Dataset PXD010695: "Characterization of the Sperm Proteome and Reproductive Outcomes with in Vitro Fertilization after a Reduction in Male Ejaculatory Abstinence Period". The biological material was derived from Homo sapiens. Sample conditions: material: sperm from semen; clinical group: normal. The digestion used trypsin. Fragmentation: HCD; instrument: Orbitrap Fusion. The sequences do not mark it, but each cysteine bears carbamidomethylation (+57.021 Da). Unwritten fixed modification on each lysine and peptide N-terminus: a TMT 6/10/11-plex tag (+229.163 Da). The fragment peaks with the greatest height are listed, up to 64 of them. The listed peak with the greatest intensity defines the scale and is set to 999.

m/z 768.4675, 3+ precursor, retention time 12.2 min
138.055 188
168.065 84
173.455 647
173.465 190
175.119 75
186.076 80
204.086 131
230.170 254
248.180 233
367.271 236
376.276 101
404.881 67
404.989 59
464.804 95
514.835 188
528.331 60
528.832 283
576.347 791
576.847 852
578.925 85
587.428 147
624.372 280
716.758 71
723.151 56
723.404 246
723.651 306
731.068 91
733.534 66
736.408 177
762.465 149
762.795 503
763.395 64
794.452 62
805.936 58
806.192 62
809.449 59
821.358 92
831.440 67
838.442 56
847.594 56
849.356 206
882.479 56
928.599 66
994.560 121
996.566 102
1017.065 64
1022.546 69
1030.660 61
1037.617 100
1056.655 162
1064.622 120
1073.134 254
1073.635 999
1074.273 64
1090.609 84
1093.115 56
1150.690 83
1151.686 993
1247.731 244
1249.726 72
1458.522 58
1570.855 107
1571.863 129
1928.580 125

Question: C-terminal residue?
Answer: Lysine, K.

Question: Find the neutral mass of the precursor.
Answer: 2302.381 Da, obtained as 3 × (m/z − 1.00728).

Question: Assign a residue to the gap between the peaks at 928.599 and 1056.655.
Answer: The two peaks differ by 128.056; this matches glutamine (Q), residue mass 128.059.

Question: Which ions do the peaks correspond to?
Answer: 376.28 y_1+; 733.53 y_2+; 367.27 y_2++; 1150.69 y_6+; 1247.73 y_7+; 624.37 y_7++; 809.45 y_10++; 587.43 b_1+; 928.60 b_4+; 464.80 b_4++; 1056.66 b_5+; 528.83 b_5++; 1570.86 b_10+; 762.47 precursor-H2O+++; 762.80 precursor-NH3+++; 230.17 whole tag; 1571.86 b_10+ 13C

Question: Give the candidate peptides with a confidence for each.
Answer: KVNQQPNTSDKK 99%

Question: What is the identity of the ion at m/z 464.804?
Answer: Ion b_4++ is the peak at m/z 464.804: the first 4 residues (KVNQ), charge 2+.

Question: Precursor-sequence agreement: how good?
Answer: That is an error of +1.2 ppm, since the calculated m/z is 768.4666.

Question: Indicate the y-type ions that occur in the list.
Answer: y1, y2, y6, y7 and y10.